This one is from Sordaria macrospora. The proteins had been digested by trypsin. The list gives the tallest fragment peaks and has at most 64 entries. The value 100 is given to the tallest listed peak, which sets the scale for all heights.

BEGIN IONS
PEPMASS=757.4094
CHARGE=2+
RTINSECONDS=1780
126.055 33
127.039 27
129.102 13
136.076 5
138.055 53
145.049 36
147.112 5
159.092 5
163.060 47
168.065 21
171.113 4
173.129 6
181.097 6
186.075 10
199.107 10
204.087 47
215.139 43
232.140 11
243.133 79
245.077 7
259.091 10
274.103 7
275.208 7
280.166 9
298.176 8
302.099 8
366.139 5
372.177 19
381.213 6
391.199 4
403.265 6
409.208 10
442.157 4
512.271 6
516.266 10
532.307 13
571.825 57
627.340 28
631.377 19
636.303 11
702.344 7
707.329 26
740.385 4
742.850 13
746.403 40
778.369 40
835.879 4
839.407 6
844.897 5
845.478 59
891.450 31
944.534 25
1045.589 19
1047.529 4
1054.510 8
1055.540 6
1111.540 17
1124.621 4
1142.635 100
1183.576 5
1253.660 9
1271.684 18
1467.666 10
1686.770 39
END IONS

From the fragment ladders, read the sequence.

Charge 2+ and m/z 757.4094 put the neutral mass of the precursor at 1512.804 Da.

Here is the y series, read from the C-terminus and starting from water plus a proton (19.018):
y1 147.112: +128.094 = K
y2 275.208: +128.096 = K
y3 403.265: +128.057 = Q
y4 532.307: +129.042 = E
y5 631.377: +99.070 = V
y6 746.403: +115.026 = D
y7 845.478: +99.075 = V
y8 944.534: +99.056 = V
y9 1045.589: +101.055 = T
y10 1142.635: +97.046 = P
y11 1271.684: +129.049 = E
Whole peptide (MH+) minus the last y ion: 242.13 = possibly E + L/I, or K + N (order not shown)

b series from the N-terminal end, starting value H+ (1.007):
b2 243.133: +242.126 = possibly E + L/I, or K + N (order not shown)
b3 372.177: +129.044 = E
b? 1111.540: +739.363 = residues not identified by this step
Delta (MH+ - H2O - last b): 384.26 = residues not identified by this step

Partial sequence: <242.126>EPTVVDVEQKK.

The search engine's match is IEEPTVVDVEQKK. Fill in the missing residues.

Gap 242.126 -> IE (242.127)
Calculated mass 1512.804 Da; observed 1512.804 Da.

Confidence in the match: 99%
Ion assignments: 1142.635 = y10, 243.133 = b2, 845.478 = y7, 571.825 = y10++, 215.139 = a2, 746.403 = y6, 627.340 = y11-H2O++, 944.534 = y8, 1045.589 = y9, 372.177 = b3, 631.377 = y5, 1271.684 = y11, 1111.540 = b10, 532.307 = y4, 129.102 = y1-H2O, 199.107 = internal PT, 259.091 = internal EE, 280.166 = internal PTV-H2O, 1253.660 = y11-H2O, 298.176 = internal PTV, 275.208 = y2, 181.097 = internal PT-H2O, 512.271 = internal PTVVD, 403.265 = y3, 147.112 = y1, 171.113 = internal PT-CO, 1124.621 = y10-H2O